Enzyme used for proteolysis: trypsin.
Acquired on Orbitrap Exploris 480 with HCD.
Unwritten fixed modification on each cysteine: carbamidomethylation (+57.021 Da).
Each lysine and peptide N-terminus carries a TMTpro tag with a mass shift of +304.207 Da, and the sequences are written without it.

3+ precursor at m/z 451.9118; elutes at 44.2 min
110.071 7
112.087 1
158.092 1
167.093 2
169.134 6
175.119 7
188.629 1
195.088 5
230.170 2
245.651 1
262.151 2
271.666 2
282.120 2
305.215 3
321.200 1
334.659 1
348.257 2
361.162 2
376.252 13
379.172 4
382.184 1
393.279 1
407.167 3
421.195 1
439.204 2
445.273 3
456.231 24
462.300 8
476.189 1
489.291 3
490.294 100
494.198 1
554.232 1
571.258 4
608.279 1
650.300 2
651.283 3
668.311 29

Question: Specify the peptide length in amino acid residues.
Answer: Length: 10 residues.

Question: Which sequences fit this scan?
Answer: ANPVPDGHSR [very high, 99%]

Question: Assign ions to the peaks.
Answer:
y1: 175.119
y2: 262.151
y4: 456.231
y5: 571.258
y6: 668.311
y6^2+: 334.659
b1: 376.252
b2: 490.294
y1-17: 158.092
y3-17: 382.184
y4-17: 439.204
y5-17: 554.232
y6-18: 650.300
y6-17: 651.283
a1: 348.257
a2: 462.300
int GH-28: 167.093
int GH: 195.088
int GHS: 282.120
int PDGH: 407.167
int PDGHS: 494.198
imm H: 110.071
imm R-17: 112.087
intact tag: 305.215

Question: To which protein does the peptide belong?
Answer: Endothelin-converting enzyme 1 (ECE1, P42892), residues 136 to 145.